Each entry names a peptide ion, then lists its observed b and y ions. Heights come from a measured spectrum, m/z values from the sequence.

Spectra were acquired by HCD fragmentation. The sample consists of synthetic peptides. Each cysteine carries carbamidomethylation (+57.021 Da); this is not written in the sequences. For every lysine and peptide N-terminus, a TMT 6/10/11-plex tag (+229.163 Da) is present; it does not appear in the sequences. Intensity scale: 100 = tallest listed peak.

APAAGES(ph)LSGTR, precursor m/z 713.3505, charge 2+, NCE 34
- mass=726.398, abundance=7, ann=b6
- mass=597.356, abundance=6, ann=b5
- mass=540.334, abundance=12, ann=b4
- mass=533.304, abundance=14, ann=y5
- mass=469.297, abundance=9, ann=b3
- mass=420.220, abundance=9, ann=y4
- mass=398.260, abundance=2, ann=b2
- mass=333.188, abundance=6, ann=y3
- mass=301.207, abundance=100, ann=b1
- mass=276.167, abundance=6, ann=y2
- mass=175.119, abundance=30, ann=y1

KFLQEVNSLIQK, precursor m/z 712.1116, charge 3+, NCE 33
- mass=1287.747, abundance=4, ann=y9
- mass=1203.750, abundance=5, ann=b6
- mass=1159.688, abundance=7, ann=y8
- mass=1104.682, abundance=7, ann=b5
- mass=1030.646, abundance=10, ann=y7
- mass=975.639, abundance=5, ann=b4
- mass=931.577, abundance=37, ann=y6
- mass=880.030, abundance=13, ann=b11²⁺
- mass=817.534, abundance=23, ann=y5
- mass=816.000, abundance=40, ann=b10²⁺
- mass=759.458, abundance=72, ann=b9²⁺
- mass=730.502, abundance=28, ann=y4
- mass=702.916, abundance=100, ann=b8²⁺
- mass=659.400, abundance=66, ann=b7²⁺
- mass=617.418, abundance=72, ann=y3
- mass=602.379, abundance=83, ann=b6²⁺
- mass=587.428, abundance=5, ann=b1
- mass=552.845, abundance=85, ann=b5²⁺
- mass=504.334, abundance=88, ann=y2
- mass=488.323, abundance=32, ann=b4²⁺
- mass=424.294, abundance=16, ann=b3²⁺
- mass=376.276, abundance=47, ann=y1
- mass=367.752, abundance=7, ann=b2²⁺
- mass=309.213, abundance=5, ann=y3²⁺
- mass=294.218, abundance=4, ann=b1²⁺

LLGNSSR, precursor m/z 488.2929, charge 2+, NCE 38
- mass=714.435, abundance=34, ann=b5
- mass=633.331, abundance=67, ann=y6
- mass=627.403, abundance=69, ann=b4
- mass=520.247, abundance=36, ann=y5
- mass=513.360, abundance=53, ann=b3
- mass=463.226, abundance=4, ann=y4
- mass=456.338, abundance=46, ann=b2
- mass=349.183, abundance=6, ann=y3
- mass=343.254, abundance=79, ann=b1
- mass=262.151, abundance=17, ann=y2
- mass=175.119, abundance=100, ann=y1

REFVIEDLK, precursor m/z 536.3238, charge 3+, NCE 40
- mass=1231.688, abundance=3, ann=b8
- mass=1221.693, abundance=2, ann=y8
- mass=1118.604, abundance=27, ann=b7
- mass=1092.650, abundance=3, ann=y7
- mass=1003.577, abundance=6, ann=b6
- mass=945.582, abundance=3, ann=y6
- mass=874.535, abundance=7, ann=b5
- mass=846.513, abundance=26, ann=y5
- mass=761.451, abundance=29, ann=b4
- mass=733.429, abundance=75, ann=y4
- mass=662.382, abundance=18, ann=b3
- mass=616.348, abundance=5, ann=b8²⁺
- mass=604.387, abundance=57, ann=y3
- mass=559.806, abundance=90, ann=b7²⁺
- mass=515.314, abundance=7, ann=b2
- mass=502.292, abundance=28, ann=b6²⁺
- mass=489.360, abundance=100, ann=y2
- mass=473.295, abundance=2, ann=y6²⁺
- mass=437.771, abundance=25, ann=b5²⁺
- mass=386.271, abundance=10, ann=b1
- mass=381.229, abundance=47, ann=b4²⁺
- mass=376.276, abundance=98, ann=y1
- mass=331.695, abundance=56, ann=b3²⁺
- mass=258.161, abundance=53, ann=b2²⁺
- mass=245.184, abundance=3, ann=y2²⁺
- mass=193.639, abundance=15, ann=b1²⁺

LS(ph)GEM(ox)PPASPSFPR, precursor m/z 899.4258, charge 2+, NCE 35
- mass=1288.599, abundance=8, ann=y12
- mass=1102.535, abundance=7, ann=y10
- mass=955.500, abundance=100, ann=y9
- mass=858.447, abundance=23, ann=y8
- mass=761.394, abundance=5, ann=y7
- mass=696.317, abundance=23, ann=b4
- mass=690.357, abundance=14, ann=y6
- mass=603.325, abundance=39, ann=y5
- mass=510.253, abundance=5, ann=b2
- mass=478.253, abundance=6, ann=y9²⁺
- mass=419.240, abundance=12, ann=y3
- mass=343.254, abundance=61, ann=b1
- mass=272.172, abundance=33, ann=y2
- mass=175.119, abundance=30, ann=y1

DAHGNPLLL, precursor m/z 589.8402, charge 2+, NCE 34
- mass=724.358, abundance=11, ann=b5
- mass=610.315, abundance=2, ann=b4
- mass=553.293, abundance=3, ann=b3
- mass=524.293, abundance=1, ann=b8²⁺
- mass=467.751, abundance=13, ann=b7²⁺
- mass=455.323, abundance=2, ann=y4
- mass=416.234, abundance=2, ann=b2
- mass=411.209, abundance=56, ann=b6²⁺
- mass=362.682, abundance=100, ann=b5²⁺
- mass=345.197, abundance=2, ann=b1
- mass=305.661, abundance=6, ann=b4²⁺
- mass=245.186, abundance=2, ann=y2

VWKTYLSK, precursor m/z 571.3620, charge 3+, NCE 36
- mass=840.503, abundance=31, ann=y5
- mass=739.455, abundance=23, ann=y4
- mass=692.424, abundance=100, ann=y7²⁺
- mass=668.905, abundance=10, ann=b7²⁺
- mass=625.389, abundance=26, ann=b6²⁺
- mass=599.384, abundance=26, ann=y6²⁺
- mass=576.392, abundance=36, ann=y3
- mass=568.847, abundance=44, ann=b5²⁺
- mass=515.318, abundance=13, ann=b2
- mass=487.315, abundance=28, ann=b4²⁺
- mass=463.308, abundance=44, ann=y2
- mass=436.792, abundance=26, ann=b3²⁺
- mass=376.276, abundance=21, ann=y1
- mass=329.239, abundance=56, ann=b1

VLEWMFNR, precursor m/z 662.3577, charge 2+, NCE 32
- mass=1149.596, abundance=30, ann=b7
- mass=1035.553, abundance=36, ann=b6
- mass=995.477, abundance=100, ann=y7
- mass=888.485, abundance=77, ann=b5
- mass=882.393, abundance=28, ann=y6
- mass=757.445, abundance=68, ann=b4
- mass=753.350, abundance=60, ann=y5
- mass=571.365, abundance=82, ann=b3
- mass=567.271, abundance=10, ann=y4
- mass=442.323, abundance=27, ann=b2
- mass=436.230, abundance=14, ann=y3
- mass=329.239, abundance=69, ann=b1
- mass=289.162, abundance=6, ann=y2
- mass=175.119, abundance=58, ann=y1

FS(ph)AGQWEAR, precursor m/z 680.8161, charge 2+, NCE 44
- mass=986.433, abundance=2, ann=b6
- mass=817.395, abundance=10, ann=y7
- mass=800.354, abundance=4, ann=b5
- mass=746.358, abundance=7, ann=y6
- mass=689.337, abundance=5, ann=y5
- mass=561.278, abundance=10, ann=y4
- mass=377.239, abundance=30, ann=b1
- mass=375.199, abundance=8, ann=y3
- mass=246.156, abundance=100, ann=y2
- mass=175.119, abundance=91, ann=y1

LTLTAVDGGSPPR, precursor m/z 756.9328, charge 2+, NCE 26
- mass=1170.611, abundance=23, ann=y12
- mass=1144.641, abundance=15, ann=b10
- mass=1069.564, abundance=7, ann=y11
- mass=1057.609, abundance=3, ann=b9
- mass=1000.588, abundance=1, ann=b8
- mass=956.480, abundance=14, ann=y10
- mass=943.566, abundance=61, ann=b7
- mass=855.432, abundance=9, ann=y9
- mass=828.539, abundance=8, ann=b6
- mass=784.395, abundance=7, ann=y8
- mass=729.471, abundance=9, ann=b5
- mass=685.326, abundance=7, ann=y7
- mass=658.434, abundance=10, ann=b4
- mass=570.299, abundance=100, ann=y6
- mass=557.386, abundance=13, ann=b3
- mass=513.278, abundance=1, ann=y5
- mass=456.257, abundance=1, ann=y4
- mass=444.302, abundance=14, ann=b2
- mass=369.224, abundance=14, ann=y3
- mass=343.254, abundance=33, ann=b1
- mass=272.172, abundance=1, ann=y2
- mass=175.119, abundance=3, ann=y1